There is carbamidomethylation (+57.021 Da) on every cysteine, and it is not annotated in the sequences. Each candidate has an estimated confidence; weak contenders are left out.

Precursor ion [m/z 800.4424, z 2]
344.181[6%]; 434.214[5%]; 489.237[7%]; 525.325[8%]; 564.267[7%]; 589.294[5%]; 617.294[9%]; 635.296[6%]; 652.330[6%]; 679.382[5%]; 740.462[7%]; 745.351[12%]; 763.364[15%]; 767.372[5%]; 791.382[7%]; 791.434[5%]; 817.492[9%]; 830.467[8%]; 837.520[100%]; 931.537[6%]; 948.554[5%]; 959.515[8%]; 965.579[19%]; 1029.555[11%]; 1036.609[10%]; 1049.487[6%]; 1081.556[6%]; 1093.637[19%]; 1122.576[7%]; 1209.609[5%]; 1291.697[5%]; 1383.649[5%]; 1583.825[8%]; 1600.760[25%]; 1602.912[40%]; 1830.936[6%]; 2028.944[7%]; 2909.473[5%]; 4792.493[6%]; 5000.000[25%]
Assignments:
| m/z | ion |
|---|---|
| 740.46 | y6 |
| 837.52 | y7 |
| 965.58 | y8 |
| 1036.61 | y9 |
| 1093.64 | y10 |
| 679.38 | y12++ |
| 344.18 | b3 |
| 564.27 | b5 |
| 635.30 | b6 |
| 763.36 | b7 |
| 948.55 | y8-NH3 |
| 489.24 | b4-H2O |
| 617.29 | b6-H2O |
| 745.35 | b7-H2O |
| 791.43 | p-H2O++ |
Peptide call: LETYGAQPPIELLR
Posterior probability: 0.50
Alternative assignments: LETYGAQPPIELIR (prob. 0.50)
Mass alone cannot separate the I and L versions.

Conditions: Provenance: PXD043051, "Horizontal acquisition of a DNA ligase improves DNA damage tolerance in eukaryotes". The sample analysed here came from Adineta vaga. The sample: material: whole animal soluble protein extract. The digesting enzyme was trypsin. Acquisition instrument: timsTOF Pro.